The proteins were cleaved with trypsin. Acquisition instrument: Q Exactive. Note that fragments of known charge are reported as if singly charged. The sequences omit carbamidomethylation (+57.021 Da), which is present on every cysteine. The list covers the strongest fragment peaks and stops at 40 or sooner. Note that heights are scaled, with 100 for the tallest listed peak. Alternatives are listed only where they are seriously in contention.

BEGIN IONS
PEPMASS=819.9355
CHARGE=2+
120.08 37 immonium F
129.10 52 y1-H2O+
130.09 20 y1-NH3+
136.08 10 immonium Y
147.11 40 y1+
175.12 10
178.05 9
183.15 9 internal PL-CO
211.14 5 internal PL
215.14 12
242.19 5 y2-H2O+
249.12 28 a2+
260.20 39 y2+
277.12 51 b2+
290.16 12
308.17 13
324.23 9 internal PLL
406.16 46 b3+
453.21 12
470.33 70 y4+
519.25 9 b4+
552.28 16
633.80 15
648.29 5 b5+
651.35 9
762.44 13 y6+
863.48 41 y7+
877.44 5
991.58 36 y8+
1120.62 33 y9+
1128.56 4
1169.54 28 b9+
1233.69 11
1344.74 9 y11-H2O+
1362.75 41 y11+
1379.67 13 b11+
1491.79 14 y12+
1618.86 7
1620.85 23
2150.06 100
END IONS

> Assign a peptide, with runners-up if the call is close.
FEELEKTYEPLLK, 99%

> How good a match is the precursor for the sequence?
The theoretical value, m/z 819.9349, yields a relative error of +0.7 ppm.

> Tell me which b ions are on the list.
b2, b3, b4, b5, b9 and b11.